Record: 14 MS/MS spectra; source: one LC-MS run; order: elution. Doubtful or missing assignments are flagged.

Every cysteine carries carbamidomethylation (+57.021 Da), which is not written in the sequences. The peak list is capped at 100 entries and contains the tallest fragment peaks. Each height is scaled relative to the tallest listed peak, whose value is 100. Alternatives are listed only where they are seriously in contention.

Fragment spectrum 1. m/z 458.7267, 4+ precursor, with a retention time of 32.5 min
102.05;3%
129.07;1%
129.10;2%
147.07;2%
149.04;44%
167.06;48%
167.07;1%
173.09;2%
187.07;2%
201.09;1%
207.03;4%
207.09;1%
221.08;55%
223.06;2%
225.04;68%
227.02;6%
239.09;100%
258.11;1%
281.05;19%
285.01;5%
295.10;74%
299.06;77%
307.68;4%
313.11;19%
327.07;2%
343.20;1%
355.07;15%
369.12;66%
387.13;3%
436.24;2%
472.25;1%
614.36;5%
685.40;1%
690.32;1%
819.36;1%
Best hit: AEKVDM[+15.9949]EAAGEAPANKGK
Conf.: 90%
Precursor mass error: -0.3 ppm; Protein: Small ribosomal subunit protein uS2 (rpsB, A0AB37MFR7); Precursor neutral mass: 1830.878 Da; Stretches of unproven order: A1-E2, K3-M6, G10-E11, P13-K18
Peak labels:
mz,ion
614.36,y6
307.68,y6 2+
102.05,immonium E
129.10,y1-H2O
436.24,y9 2+
173.09,a2
201.09,b2
819.36,b7
343.20,y7 2+
685.40,y7
690.32,b6

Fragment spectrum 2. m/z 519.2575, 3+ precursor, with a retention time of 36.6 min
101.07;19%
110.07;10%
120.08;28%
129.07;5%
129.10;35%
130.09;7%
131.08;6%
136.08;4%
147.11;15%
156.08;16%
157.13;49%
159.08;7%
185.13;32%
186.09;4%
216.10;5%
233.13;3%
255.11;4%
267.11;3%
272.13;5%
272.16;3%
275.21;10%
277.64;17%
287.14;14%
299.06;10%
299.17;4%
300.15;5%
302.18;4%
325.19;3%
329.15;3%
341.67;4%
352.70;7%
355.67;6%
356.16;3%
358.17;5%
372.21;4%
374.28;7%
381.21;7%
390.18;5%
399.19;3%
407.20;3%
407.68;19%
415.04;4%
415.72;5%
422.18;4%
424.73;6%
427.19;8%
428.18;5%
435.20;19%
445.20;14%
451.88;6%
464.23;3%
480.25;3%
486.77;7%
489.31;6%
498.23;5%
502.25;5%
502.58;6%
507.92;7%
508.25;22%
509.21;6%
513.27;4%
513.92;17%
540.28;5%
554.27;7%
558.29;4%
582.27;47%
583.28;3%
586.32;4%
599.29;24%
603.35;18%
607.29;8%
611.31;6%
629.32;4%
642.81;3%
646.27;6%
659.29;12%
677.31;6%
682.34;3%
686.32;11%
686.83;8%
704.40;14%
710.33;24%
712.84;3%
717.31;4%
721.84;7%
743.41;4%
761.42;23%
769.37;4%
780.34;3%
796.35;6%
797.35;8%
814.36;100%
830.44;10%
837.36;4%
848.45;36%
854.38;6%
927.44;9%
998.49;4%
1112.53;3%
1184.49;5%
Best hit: LASATNAIPAHSHEH
Conf.: 99%
Precursor mass error: -2.1 ppm; Precursor neutral mass: 1554.751 Da; Stretches of unproven order: H13-E14
Peak labels:
mz,ion
814.36,y7
157.13,a2
185.13,b2
407.68,y7 2+
156.08,y1
287.14,internal ATN
659.29,internal PAHSHE
686.32,y13 2+
110.07,immonium H
927.44,y8
607.29,y11 2+
721.84,y14 2+
611.31,b7-H2O
796.35,y7-H2O
509.21,y4
646.27,y5
677.31,y13-H2O 2+
358.17,internal ATNA
540.28,b6-H2O
422.18,y3
629.32,b7
558.29,b6
998.49,y9
255.11,y4 2+
299.17,internal NAI
717.31,y6
642.81,y12 2+
464.23,y8 2+
267.11,y2-H2O
272.16,b3
712.84,y14-H2O 2+
1112.53,y10
325.19,b4-H2O
Likely interfering peptide: DRYFQSGTNDVKK (3+), giving y1 147.11, y2 275.21, y3 374.28, b3 435.20, y4 489.31, b4 582.27, y5 603.35, y6 704.40, b5 710.33, y7 761.42, b6 797.35, y8 848.45, b7 854.38, b10 1184.49

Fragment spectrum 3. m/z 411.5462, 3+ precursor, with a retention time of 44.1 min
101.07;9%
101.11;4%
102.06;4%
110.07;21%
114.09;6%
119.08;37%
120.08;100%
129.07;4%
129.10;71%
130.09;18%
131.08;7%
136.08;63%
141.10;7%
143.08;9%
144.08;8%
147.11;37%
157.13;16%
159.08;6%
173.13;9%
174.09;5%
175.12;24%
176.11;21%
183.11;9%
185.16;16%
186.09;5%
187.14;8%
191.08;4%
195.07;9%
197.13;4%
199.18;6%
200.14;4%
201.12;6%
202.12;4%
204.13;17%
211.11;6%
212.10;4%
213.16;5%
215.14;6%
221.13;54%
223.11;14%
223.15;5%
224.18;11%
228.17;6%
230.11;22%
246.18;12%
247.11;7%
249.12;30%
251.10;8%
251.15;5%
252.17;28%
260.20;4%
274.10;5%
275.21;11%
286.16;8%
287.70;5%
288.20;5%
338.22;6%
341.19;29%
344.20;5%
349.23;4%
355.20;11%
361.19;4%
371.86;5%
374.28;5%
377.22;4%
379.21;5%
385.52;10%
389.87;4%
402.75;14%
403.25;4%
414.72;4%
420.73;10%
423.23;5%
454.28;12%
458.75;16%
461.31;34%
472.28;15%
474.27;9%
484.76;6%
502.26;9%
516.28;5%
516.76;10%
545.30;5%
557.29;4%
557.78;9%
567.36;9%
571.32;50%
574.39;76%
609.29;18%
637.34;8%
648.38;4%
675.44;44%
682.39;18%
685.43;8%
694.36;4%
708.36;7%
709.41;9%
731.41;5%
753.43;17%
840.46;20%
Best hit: TQYSADLIHGK
Conf.: 99%
Precursor mass error: -2.4 ppm; Precursor neutral mass: 1231.617 Da; Stretches of unproven order: T1-Q2
Peak labels:
mz,ion
129.10,y1-H2O
136.08,immonium Y
147.11,y1
341.19,y3
230.11,b2
110.07,immonium H
840.46,y8
130.09,y1-NH3
682.39,y6
753.43,y7
204.13,y2
454.28,y4
420.73,y8 2+
101.07,immonium Q
557.78,y10-NH3 2+
502.26,y9 2+
567.36,y5
274.10,internal SAD
101.11,immonium K
377.22,y7 2+
557.29,y10-H2O 2+
202.12,a2
212.10,b2-H2O

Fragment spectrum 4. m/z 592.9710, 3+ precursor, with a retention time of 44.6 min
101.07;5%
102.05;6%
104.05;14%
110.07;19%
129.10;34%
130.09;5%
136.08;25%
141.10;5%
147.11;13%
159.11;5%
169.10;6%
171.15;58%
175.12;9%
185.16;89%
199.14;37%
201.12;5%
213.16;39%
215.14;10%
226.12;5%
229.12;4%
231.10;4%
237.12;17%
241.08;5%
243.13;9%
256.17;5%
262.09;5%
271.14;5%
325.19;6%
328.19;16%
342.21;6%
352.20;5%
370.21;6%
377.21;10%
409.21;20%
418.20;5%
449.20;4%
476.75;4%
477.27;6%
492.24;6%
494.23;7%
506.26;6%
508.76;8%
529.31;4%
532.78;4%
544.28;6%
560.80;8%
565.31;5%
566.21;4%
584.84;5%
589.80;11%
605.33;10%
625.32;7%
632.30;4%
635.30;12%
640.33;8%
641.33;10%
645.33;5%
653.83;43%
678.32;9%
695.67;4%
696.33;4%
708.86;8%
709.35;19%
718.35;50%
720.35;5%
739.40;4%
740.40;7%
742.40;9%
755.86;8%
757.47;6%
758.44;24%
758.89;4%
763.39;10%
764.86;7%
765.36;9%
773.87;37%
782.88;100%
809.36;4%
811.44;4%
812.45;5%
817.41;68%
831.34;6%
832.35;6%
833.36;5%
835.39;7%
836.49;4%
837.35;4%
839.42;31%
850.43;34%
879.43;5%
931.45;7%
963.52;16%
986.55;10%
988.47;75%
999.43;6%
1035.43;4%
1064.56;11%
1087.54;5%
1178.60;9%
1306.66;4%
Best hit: VLEEGANTLSKEETTR
Conf.: 99%
Precursor mass error: +0.6 ppm; Precursor neutral mass: 1775.891 Da; Stretches of unproven order: T8-L9
Peak labels:
mz,ion
782.88,y14 2+
185.16,a2
718.35,y13 2+
653.83,y12 2+
213.16,b2
773.87,y14-H2O 2+
850.43,y7
839.42,y15 2+
709.35,y13-H2O 2+
635.30,y5
589.80,y10 2+
1064.56,y9
377.21,y3
215.14,internal TL
763.39,y6
175.12,y1
243.13,internal LE
1178.60,y10
625.32,y11 2+
342.21,b3
506.26,y4
102.05,immonium E
201.12,internal LS
532.78,y9 2+
1306.66,y12
231.10,internal ET

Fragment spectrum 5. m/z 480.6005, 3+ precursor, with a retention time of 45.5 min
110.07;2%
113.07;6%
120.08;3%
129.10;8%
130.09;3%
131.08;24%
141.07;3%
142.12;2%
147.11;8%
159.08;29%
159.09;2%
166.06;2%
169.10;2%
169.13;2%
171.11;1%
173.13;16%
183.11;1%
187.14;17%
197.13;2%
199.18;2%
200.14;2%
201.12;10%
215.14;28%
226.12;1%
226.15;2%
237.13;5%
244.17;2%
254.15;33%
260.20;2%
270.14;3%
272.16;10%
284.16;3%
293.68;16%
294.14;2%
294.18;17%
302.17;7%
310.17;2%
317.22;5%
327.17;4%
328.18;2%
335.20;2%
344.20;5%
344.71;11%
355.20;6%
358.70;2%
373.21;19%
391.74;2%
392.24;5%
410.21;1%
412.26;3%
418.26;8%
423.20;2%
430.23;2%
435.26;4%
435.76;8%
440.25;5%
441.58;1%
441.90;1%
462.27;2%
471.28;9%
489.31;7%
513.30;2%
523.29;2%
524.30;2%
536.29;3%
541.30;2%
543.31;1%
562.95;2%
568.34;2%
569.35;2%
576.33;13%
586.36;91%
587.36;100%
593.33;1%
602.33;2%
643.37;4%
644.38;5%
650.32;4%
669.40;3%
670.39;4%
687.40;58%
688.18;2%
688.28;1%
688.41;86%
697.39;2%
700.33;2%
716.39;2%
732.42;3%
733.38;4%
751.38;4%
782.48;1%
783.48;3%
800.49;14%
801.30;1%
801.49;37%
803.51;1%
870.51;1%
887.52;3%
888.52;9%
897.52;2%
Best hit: VHADLNTLSDKVK
Conf.: 90%
Precursor mass error: +1.2 ppm; Precursor neutral mass: 1438.780 Da; Stretches of unproven order: V1-H2, A3-D4, D10-V12
Peak labels:
mz,ion
576.33,y5
147.11,y1
129.10,y1-H2O
489.31,y4
237.13,b2
650.32,b6
751.38,b7
536.29,b5
130.09,y1-NH3
602.33,y11 2+
110.07,immonium H
423.20,b4
593.33,y11-H2O 2+
Likely interfering peptide: ASITPATGIK (2+), giving b2 159.08, y2 260.20, b3 272.16, y3 317.22, b4 373.21, y4 418.26, b6 541.30, y6 586.36, y7 687.40, y8 800.49, y9 887.52

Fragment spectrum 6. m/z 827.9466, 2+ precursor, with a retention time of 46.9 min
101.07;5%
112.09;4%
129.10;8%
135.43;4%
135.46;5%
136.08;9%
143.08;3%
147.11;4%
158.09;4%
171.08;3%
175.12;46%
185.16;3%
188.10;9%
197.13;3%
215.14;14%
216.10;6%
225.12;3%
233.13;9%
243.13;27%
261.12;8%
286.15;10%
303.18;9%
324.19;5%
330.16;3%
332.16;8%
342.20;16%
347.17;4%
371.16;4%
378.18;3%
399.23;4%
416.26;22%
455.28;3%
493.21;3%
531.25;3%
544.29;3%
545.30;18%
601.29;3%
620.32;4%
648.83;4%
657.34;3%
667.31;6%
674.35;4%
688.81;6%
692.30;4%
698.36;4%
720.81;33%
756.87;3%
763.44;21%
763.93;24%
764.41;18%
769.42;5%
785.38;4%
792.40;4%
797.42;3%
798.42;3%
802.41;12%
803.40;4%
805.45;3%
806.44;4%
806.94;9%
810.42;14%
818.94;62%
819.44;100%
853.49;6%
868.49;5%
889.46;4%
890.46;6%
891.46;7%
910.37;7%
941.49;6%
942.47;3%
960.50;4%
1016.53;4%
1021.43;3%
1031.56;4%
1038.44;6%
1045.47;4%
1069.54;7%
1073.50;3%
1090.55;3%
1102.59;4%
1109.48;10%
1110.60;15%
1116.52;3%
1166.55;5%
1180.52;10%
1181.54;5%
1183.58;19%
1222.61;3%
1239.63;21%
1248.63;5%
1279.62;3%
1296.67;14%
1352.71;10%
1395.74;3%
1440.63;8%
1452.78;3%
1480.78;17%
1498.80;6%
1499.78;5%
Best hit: ELVLNQRQEEIQR
Conf.: 99%
Precursor mass error: -0.7 ppm; Protein: Ribonuclease Y (rny, A0A139KXS6); Precursor neutral mass: 1653.879 Da; Stretches of unproven order: E1-L2, L4-R7
Peak labels:
mz,ion
819.44,prec-NH3 2+
818.94,prec-H2O 2+
175.12,y1
243.13,b2
416.26,y3
1239.63,b10
1183.58,y9-NH3
545.30,y4
1480.78,b12
342.20,b3
1110.60,b9
215.14,a2
1296.67,y10-NH3
802.41,y6
286.15,y2-NH3
1352.71,b11
303.18,y2
1069.54,y8-NH3
941.49,y7-NH3
853.49,b7
101.07,immonium Q
324.19,b3-H2O
648.83,y10-NH3 2+
674.35,y5
698.36,y11-NH3 2+
620.32,b10 2+
158.09,y1-NH3
785.38,y6-NH3
399.23,y3-NH3
112.09,immonium R-NH3
225.12,b2-H2O
1395.74,y11-NH3
1452.78,a12
1222.61,b10-NH3
Likely interfering peptide: NTPYAAQM[+15.9949]AAQDCAK (2+), giving y1 147.11, b2 216.10, y3 378.18, y4 493.21, y6 692.30, y8 910.37, y9 1038.44, y13 1440.63

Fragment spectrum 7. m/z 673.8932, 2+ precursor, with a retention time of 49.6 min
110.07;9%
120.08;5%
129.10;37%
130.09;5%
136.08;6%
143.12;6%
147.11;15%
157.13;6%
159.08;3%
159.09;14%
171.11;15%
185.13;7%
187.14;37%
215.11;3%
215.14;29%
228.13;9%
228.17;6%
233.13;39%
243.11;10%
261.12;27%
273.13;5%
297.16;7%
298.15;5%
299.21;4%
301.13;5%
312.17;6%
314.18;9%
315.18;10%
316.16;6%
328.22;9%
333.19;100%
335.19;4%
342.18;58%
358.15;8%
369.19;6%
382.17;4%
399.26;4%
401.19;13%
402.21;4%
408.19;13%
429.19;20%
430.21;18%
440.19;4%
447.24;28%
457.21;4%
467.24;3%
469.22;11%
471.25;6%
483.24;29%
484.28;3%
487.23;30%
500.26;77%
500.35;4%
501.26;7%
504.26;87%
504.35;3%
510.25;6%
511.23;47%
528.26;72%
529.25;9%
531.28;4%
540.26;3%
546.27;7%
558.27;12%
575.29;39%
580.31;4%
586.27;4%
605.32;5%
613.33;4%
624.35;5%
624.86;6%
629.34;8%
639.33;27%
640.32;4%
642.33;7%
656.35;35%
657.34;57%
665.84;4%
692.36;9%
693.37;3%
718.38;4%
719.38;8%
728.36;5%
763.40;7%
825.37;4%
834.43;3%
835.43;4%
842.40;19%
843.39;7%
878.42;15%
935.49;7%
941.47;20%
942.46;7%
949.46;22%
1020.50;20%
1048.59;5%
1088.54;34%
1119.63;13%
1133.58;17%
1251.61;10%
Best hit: VKAIQNISFQAK
Conf.: 90%
Precursor mass error: +0.0 ppm; Precursor neutral mass: 1345.772 Da; Stretches of unproven order: Q5-I7, S8-A11
Peak labels:
mz,ion
129.10,y1-H2O
147.11,y1
1119.63,y10
935.49,y8
228.17,b2
624.86,y11 2+ 13C
1048.59,y9
624.35,y11 2+
130.09,y1-NH3
120.08,immonium F
580.31,y5
299.21,b3

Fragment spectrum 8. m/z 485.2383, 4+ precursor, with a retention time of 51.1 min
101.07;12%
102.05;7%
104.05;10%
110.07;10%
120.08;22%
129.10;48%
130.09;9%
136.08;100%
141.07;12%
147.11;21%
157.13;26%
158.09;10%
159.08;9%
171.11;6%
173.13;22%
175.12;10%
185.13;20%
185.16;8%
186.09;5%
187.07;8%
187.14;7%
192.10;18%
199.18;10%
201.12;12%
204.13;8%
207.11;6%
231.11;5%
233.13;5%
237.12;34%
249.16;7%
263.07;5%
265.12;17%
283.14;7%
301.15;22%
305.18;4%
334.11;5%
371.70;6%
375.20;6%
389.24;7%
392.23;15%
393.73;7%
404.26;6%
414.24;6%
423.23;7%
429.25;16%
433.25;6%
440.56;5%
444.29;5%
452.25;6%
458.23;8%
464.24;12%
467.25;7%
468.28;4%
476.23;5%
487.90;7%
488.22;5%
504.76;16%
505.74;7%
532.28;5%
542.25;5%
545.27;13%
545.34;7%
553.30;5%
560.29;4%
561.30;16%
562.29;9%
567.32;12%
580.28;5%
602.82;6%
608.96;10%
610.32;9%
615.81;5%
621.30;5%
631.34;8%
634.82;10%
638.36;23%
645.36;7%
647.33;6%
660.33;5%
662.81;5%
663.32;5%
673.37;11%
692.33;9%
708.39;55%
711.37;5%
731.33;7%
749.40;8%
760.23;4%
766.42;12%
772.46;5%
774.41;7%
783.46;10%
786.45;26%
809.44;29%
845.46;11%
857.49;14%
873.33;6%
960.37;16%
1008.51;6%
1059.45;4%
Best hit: LSLYHDDGGDVQAYTKR
Conf.: 99%
Precursor mass error: -2.0 ppm; Precursor neutral mass: 1936.924 Da; Stretches of unproven order: D6-D10, T15-K16
Peak labels:
mz,ion
136.08,immonium Y
638.36,y5
173.13,a2
766.42,y6
567.32,y4
201.12,b2
101.07,immonium Q
608.96,y16 3+
110.07,immonium H
175.12,y1
158.09,y1-NH3
749.40,y6-NH3
731.33,y13 2+
487.90,y13 3+
404.26,y3
433.25,y7 2+
375.20,y6-NH3 2+
542.25,y14 3+
662.81,y12 2+

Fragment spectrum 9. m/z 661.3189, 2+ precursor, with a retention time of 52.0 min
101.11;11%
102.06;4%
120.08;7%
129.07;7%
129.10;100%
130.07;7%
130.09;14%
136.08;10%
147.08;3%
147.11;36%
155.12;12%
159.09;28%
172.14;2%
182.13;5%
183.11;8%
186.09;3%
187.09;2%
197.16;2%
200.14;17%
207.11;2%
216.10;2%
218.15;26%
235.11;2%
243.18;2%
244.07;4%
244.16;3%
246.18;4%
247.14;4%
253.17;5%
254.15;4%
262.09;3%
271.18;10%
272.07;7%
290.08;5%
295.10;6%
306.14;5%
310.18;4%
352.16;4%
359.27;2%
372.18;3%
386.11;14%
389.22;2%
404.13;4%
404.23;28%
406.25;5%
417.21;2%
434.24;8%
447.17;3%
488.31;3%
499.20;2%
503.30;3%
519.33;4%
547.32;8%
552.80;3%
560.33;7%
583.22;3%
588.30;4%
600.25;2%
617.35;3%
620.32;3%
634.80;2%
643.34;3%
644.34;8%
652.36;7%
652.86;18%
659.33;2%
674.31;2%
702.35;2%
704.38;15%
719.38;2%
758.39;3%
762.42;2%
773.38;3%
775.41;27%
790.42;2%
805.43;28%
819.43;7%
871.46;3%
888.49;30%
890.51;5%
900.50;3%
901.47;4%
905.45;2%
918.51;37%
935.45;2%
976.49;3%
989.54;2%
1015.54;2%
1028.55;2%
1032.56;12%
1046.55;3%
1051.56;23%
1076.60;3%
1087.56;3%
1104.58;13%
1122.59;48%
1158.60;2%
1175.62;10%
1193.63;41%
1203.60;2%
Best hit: ECNLTSEEIVK
Conf.: 99%
Precursor mass error: +0.1 ppm; Precursor neutral mass: 1320.623 Da; Stretches of unproven order: E1-C2
Peak labels:
mz,ion
129.10,y1-H2O
918.51,y8
147.11,y1
805.43,y7
704.38,y6
386.11,b3-H2O
130.09,y1-NH3
1032.56,y9
101.11,immonium K
272.07,b2-H2O
290.08,b2
102.06,a1
246.18,y2
617.35,y5
488.31,y4
262.09,a2
900.50,y8-H2O
447.17,internal TSEE
600.25,b5-H2O
359.27,y3
1015.54,y9-NH3
499.20,b4-H2O
Likely interfering peptide: KAAYLNTGVWAK (2+), giving b2 200.14, y2 218.15, b3 271.18, y3 404.23, b4 434.24, y4 503.30, b5 547.32, b7 762.42, y7 775.41, b8 819.43, y8 888.49, y9 1051.56, b10 1104.58, y10 1122.59, b11 1175.62, y11 1193.63

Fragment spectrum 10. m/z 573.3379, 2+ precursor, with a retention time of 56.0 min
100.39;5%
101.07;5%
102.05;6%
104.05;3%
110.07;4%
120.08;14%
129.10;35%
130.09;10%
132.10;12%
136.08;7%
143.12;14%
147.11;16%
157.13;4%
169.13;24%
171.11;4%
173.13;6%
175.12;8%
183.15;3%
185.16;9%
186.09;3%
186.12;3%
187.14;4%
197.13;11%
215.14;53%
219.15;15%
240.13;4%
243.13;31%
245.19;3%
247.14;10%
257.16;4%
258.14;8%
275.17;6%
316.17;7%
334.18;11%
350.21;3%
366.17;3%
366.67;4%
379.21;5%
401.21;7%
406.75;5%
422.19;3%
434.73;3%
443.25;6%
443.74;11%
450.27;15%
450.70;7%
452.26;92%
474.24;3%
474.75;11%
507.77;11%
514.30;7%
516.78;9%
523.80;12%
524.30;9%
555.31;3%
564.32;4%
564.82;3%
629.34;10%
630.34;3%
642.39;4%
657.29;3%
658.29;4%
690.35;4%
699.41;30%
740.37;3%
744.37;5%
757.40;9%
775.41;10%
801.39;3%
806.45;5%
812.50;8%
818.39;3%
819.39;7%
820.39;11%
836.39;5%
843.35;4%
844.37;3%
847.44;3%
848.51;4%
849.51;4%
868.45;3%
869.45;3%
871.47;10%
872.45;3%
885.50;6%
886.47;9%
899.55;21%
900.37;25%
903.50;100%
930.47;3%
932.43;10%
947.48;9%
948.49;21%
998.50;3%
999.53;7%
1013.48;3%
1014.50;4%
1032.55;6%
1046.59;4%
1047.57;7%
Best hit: VFSIGKLPER
Conf.: 99%
Precursor mass error: +0.7 ppm; Precursor neutral mass: 1144.661 Da; Stretches of unproven order: P8-E9
Peak labels:
mz,ion
699.41,y6
219.15,a2
450.27,y8 2+
120.08,immonium F
523.80,y9 2+
334.18,b3
247.14,b2
175.12,y1
812.50,y7
514.30,y4
401.21,y3
316.17,b3-H2O
102.05,immonium E
406.75,y7 2+
1046.59,y9
642.39,y5
564.82,prec-NH3 2+
350.21,y6 2+

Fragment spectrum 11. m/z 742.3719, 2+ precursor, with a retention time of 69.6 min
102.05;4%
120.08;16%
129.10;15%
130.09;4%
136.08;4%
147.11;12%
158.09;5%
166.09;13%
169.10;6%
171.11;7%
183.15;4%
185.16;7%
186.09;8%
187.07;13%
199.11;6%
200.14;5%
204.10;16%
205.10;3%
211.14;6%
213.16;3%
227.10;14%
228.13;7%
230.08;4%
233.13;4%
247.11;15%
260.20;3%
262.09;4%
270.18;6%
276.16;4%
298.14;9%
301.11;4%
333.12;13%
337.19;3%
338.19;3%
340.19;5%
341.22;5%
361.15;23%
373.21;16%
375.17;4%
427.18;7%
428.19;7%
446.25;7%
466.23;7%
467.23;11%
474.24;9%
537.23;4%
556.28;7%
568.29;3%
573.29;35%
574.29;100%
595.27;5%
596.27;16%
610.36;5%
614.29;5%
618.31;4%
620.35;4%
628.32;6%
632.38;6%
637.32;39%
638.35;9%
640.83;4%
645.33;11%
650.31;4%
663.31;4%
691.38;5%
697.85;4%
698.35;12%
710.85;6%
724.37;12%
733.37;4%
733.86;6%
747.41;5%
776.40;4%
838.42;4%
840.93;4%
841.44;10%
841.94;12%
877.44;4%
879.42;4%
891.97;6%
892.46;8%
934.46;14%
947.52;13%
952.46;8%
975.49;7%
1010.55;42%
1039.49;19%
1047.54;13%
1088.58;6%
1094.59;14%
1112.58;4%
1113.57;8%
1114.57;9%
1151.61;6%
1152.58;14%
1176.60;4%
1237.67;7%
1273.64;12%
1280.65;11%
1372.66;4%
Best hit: KKEFVDSLFGENA
Conf.: 90%
Precursor mass error: -4.2 ppm; Precursor neutral mass: 1482.729 Da; Stretches of unproven order: K1-V5
Peak labels:
mz,ion
204.10,y2
120.08,immonium F
1094.59,b9
187.07,y2-NH3
947.52,b8
1280.65,b11
632.38,b5
1151.61,b10
733.86,prec-NH3 2+
747.41,b6
650.31,y6
640.83,b11 2+
537.23,y5
697.85,b12 2+
102.05,immonium E
733.37,prec-H2O 2+
205.10,y2 13C
Likely interfering peptide: NAM[+15.9949]LSNM[+15.9949]ACSLIK (2+), giving y1 147.11, b2 186.09, y2 260.20, b3 333.12, y5 620.35, y6 691.38, y7 838.42, y8 952.46, y9 1039.49, y10 1152.58

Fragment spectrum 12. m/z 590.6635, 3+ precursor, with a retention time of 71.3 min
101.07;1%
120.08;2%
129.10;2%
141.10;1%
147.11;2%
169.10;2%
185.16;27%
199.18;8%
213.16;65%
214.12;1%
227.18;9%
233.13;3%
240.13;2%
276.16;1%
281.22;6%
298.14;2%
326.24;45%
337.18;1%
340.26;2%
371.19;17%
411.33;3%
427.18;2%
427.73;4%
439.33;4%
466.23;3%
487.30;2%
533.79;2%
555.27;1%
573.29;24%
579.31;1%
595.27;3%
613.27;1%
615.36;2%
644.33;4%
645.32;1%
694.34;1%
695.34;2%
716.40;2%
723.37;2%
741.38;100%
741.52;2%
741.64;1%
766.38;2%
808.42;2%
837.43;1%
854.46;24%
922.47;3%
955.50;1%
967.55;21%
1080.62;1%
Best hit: ELSKVPVSDVTQALAGR
Conf.: 90%
Precursor mass error: +0.2 ppm; Precursor neutral mass: 1768.969 Da; Stretches of unproven order: E1-D9, A13-R17
Peak labels:
mz,ion
716.40,y7
487.30,y5
615.36,y6
955.50,b9
101.07,immonium Q
Likely interfering peptide: VLILPAPAEEK (2+), giving y1 147.11, b2 213.16, y2 276.16, b3 326.24, b4 439.33, y5 573.29, y6 644.33, y7 741.38, y8 854.46, y9 967.55

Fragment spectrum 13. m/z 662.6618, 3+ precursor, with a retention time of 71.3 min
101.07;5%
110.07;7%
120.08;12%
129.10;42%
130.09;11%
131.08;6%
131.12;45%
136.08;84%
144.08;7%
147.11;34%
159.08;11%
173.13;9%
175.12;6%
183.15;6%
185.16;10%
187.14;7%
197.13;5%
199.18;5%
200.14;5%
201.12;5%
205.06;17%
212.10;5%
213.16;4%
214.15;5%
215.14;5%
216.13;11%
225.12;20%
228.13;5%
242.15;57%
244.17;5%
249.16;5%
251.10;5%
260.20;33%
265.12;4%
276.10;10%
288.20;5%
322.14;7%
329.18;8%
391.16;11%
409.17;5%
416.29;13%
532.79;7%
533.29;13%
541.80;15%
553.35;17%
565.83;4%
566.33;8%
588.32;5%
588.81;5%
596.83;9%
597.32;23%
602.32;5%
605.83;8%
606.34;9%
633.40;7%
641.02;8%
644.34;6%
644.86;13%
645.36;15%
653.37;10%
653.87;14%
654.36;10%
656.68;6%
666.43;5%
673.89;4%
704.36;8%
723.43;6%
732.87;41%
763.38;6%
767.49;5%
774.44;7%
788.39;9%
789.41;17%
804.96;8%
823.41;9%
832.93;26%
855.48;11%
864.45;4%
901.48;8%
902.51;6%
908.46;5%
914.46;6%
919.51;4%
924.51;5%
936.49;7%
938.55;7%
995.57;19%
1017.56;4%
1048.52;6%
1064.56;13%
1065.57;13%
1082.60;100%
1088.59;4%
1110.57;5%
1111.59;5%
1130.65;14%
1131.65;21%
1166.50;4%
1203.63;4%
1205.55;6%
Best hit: TGYSIGGFDADKIQGTDLK
Conf.: 90%
Precursor mass error: -5.3 ppm; Precursor neutral mass: 1984.964 Da; Stretches of unproven order: T1-G2, G7-F8, D11-K12, I13-Q14, G15-D17
Peak labels:
mz,ion
136.08,immonium Y
129.10,y1-H2O
732.87,y14 2+
147.11,y1
260.20,y2
832.93,y16 2+
789.41,y15 2+
533.29,y5
120.08,immonium F
130.09,y1-NH3
391.16,b4-H2O
159.08,b2
704.36,y13 2+
774.44,y7
322.14,b3
914.46,y17 2+
131.08,a2
644.34,y6-NH3
409.17,b4
602.32,y11 2+
101.07,immonium Q
228.13,internal IGG
1017.56,y9
1203.63,y11
1088.59,y10

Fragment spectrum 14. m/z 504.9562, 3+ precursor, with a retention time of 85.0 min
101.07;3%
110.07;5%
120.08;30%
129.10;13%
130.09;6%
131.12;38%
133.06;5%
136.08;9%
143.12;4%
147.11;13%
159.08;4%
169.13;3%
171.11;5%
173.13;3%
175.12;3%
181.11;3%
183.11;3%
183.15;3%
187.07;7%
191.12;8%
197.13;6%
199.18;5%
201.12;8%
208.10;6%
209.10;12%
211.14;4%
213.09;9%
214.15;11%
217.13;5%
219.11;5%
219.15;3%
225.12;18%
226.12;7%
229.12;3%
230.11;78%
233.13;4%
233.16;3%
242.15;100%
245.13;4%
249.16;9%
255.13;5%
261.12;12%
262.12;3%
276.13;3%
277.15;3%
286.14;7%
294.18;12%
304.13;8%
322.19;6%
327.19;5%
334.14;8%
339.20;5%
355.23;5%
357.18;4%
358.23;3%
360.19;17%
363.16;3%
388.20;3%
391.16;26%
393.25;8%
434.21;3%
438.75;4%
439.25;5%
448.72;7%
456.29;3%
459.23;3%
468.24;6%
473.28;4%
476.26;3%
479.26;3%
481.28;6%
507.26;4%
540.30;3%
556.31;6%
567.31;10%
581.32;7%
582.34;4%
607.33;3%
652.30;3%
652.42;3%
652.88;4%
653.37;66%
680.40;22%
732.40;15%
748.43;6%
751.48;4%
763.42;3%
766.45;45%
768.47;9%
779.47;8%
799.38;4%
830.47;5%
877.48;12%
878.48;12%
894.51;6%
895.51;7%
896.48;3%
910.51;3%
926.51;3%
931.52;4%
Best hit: AHLLFTDLDRLAK
Conf.: 80%
Runners-up: AHLLFTDIDRLAK (10%)
The sequence fits with Ile and with Leu.
Precursor neutral mass: 1511.847 Da
Peak labels (best match):
mz,ion
120.08,immonium F
129.10,y1-H2O
147.11,y1
209.10,b2
201.12,y2-NH3
322.19,b3
130.09,y1-NH3
481.28,y12 3+
110.07,immonium H
830.47,y7
931.52,y8
582.34,b5
652.88,y11 2+
181.11,a2
358.23,y6 2+
Likely interfering peptide: LQIPYVFK (2+), giving b2 242.15, y2 294.18, b3 355.23, y3 393.25, y4 556.31, y5 653.37, y6 766.45, y7 894.51

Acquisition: Protease for the digest: trypsin. Spectra were acquired by HCD fragmentation; the instrument was Orbitrap Exploris 480.